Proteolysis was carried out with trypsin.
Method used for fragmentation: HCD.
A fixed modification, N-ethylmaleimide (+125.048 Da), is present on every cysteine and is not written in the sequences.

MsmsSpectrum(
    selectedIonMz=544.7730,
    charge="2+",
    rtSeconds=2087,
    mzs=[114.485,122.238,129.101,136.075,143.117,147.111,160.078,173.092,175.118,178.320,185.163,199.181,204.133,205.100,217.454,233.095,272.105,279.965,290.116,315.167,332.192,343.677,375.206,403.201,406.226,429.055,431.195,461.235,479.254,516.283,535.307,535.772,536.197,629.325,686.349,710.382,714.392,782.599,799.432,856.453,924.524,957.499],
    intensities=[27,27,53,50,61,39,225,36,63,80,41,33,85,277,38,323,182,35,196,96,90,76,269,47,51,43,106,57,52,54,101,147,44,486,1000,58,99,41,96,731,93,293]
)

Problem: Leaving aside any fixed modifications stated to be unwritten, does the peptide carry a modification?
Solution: No modifications to list.

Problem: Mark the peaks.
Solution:
ion	m/z
y1-H2O	129.101
y1	147.111
y2	204.133
a2	205.100
b2	233.095
b3-H2O	272.105
b3	290.116
y6(2+)	315.167
y3	332.192
y7(2+)	343.677
a4	375.206
b4	403.201
y4	461.235
y10(2+)	479.254
p-H2O(2+)	535.772
y6	629.325
y7	686.349
y8	799.432
y9	856.453
y10	957.499

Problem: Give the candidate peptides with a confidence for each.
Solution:
1. MTGLGPAEQGK, high, 99%

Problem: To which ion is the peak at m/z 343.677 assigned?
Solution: The identity of the m/z 343.677 peak is y7(2+): the last 7 residues (GPAEQGK), charge 2+.

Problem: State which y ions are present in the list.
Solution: y1, y2, y3, y4, y6, y7, y8, y9 and y10.

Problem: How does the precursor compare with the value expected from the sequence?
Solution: The expected m/z is 544.7739, making the error -1.6 ppm.

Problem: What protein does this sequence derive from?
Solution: BY PROTMAP: gi|342320486|gb|EGU12426.1| C-1-tetrahydrofolate synthase [Rhodotorula glutinis ATCC 204091] (FGENESH: predicted gene_7.245, A0A0K3CE32, Rhodotorula toruloides), residues 613 to 623; number of other genes with the same peptide: 3.